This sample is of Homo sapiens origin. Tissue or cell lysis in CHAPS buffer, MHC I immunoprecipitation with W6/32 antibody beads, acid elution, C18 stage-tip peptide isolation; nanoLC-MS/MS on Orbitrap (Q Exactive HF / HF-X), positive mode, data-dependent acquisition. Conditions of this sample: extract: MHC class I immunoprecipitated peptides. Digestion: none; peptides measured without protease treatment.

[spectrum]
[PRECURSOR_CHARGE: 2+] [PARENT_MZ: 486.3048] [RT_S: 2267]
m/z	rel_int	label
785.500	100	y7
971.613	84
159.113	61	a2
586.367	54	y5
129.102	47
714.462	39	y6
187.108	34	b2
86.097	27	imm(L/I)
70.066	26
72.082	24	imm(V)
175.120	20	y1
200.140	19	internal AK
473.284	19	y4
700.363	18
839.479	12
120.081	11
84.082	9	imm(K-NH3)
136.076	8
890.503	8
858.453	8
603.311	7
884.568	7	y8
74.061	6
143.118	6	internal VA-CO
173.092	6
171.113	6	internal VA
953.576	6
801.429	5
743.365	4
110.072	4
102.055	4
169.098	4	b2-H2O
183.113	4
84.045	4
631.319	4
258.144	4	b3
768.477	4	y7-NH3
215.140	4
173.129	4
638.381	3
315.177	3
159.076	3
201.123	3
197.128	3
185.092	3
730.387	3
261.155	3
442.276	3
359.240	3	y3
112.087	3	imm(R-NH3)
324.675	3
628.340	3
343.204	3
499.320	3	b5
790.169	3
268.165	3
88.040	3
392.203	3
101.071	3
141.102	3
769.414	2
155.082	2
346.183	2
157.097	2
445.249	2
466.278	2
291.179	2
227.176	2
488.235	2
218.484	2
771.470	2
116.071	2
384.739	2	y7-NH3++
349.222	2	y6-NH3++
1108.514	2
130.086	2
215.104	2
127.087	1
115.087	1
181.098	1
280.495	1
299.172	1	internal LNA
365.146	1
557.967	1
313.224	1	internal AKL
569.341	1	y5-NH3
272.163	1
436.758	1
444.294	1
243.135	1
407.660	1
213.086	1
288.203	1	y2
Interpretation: SVAKLNALR
Confidence: secure, 99%
Precursor mass error: +2.8 ppm
Explained intensity: 54%
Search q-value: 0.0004
Organism: Homo sapiens
Residues whose order the peaks leave open: none